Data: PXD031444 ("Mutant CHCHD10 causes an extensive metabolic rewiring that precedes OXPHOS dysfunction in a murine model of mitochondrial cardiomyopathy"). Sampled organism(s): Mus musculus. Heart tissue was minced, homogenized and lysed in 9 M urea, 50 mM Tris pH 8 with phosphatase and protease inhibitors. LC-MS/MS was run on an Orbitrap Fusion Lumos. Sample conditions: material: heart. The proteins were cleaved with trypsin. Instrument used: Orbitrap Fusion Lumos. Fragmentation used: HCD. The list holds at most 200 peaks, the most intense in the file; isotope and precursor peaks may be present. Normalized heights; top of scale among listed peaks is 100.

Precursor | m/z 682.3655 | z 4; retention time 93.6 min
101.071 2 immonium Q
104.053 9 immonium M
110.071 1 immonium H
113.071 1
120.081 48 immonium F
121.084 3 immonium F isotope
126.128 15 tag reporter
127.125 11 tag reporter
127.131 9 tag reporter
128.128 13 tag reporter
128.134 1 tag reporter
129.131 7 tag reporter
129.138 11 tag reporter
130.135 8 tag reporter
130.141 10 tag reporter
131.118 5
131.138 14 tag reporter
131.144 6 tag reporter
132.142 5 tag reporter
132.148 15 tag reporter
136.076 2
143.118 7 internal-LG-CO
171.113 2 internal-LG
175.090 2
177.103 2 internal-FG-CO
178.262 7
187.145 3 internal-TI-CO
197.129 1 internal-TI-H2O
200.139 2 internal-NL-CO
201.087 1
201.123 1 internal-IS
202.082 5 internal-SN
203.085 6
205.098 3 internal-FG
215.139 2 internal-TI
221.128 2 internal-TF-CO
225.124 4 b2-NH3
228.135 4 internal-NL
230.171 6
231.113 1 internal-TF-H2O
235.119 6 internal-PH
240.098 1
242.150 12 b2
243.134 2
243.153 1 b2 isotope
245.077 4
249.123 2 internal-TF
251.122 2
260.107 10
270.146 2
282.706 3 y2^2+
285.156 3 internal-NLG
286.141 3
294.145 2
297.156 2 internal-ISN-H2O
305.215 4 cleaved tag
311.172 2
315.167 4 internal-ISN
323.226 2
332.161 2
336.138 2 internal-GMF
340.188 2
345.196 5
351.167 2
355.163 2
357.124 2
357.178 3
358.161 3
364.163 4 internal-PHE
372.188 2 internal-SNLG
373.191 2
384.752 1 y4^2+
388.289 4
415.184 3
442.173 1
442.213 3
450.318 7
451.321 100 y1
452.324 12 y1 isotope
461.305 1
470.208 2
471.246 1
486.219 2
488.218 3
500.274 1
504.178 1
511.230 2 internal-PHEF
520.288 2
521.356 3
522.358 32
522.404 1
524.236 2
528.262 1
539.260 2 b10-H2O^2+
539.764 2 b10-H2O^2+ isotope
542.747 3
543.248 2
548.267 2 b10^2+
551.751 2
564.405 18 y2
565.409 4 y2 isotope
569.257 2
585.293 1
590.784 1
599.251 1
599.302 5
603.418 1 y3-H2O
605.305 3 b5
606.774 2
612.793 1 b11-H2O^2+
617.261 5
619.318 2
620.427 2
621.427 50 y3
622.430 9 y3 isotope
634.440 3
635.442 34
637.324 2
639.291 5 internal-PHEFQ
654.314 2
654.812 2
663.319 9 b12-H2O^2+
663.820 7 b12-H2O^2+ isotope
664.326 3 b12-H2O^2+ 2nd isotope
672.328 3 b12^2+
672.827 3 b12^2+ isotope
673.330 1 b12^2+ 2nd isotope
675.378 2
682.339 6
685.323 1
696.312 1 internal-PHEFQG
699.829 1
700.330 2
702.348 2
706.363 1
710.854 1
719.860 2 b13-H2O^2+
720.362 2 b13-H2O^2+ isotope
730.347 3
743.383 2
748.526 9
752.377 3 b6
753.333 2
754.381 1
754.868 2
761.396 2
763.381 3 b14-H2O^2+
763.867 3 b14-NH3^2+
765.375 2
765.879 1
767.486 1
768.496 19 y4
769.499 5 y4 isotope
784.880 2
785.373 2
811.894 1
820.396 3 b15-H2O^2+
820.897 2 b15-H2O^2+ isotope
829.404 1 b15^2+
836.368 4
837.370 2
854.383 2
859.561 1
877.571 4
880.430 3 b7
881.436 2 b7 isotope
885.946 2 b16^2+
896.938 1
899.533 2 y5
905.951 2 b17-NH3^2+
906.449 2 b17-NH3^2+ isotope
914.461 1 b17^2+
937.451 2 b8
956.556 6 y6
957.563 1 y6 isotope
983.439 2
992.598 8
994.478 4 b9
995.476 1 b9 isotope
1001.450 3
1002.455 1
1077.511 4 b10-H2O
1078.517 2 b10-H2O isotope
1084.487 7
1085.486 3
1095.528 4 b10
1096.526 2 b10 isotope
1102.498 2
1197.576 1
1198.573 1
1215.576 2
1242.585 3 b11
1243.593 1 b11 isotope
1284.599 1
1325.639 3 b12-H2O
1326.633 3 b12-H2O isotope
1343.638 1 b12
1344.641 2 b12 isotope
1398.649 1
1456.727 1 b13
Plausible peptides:
* LQPHEFQGGTFTISNLGMFGIK[+304.2071], confident, 99%
PTMs: a TMTpro tag on K22 | Elemental formula: C119[13C]7H193N29[15N]2O34S | Monoisotopic mass: 2725.4222 Da | Matched intensity: 66% | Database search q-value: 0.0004 | From protein: Dihydrolipoyllysine-residue acetyltransferase component of pyruvate dehydrogenase complex, mitochondrial (Dlat, Q8BMF4) | Residues: 548-569 | Organism: Mus musculus | Order not fixed by the main ion series: L1-Q2, P3-E5, S14-N15